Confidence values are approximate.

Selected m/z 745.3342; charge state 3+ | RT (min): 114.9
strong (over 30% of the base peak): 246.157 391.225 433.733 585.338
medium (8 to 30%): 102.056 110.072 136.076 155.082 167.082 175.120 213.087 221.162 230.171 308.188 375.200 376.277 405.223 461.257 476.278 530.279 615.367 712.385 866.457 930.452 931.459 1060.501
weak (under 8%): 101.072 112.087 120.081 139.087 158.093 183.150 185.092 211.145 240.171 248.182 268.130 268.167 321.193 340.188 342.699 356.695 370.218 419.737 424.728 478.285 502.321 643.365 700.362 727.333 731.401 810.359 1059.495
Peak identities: 175.120 y1, 246.157 y2, 375.200 y3, 585.338 y5, 700.362 y6, 930.452 y8, 1059.495 y9, 461.257 b3, 158.093 y1-NH3, 530.279 b4-H3PO4, 643.365 b5-H3PO4, 810.359 b6-H3PO4, 268.167 int. PGL, 340.188 int. PLE, 102.056 imm(E), 112.087 imm(R-NH3), 230.171 tag ion, 931.459 y8 13C
Interpretation: [TMT6plex]-SSGS[Phospho]LS[Phospho]PGLETEDPLEAR (probable)
Modified residues: a TMT 6/10/11-plex tag on the N-terminus, phosphorylation on S4 and phosphorylation on S6; Formula: C84[13C]4H147N22[15N]O40P2; Calculated monoisotopic mass: 2232.9755 Da; Error: +2.3 ppm; Matched intensity: 43%; Backbone bonds with an ion: 8 of 17; Protein: 182 kDa tankyrase-1-binding protein (Tnks1bp1, P58871); Taxon: Mus musculus

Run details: The origin of the sample is Mus musculus. Conditions of this sample: method: TMT labelled, phosphopeptide enrichment, LC-MS/MS. Proteolysis: trypsin. Which fragmentation method? HCD.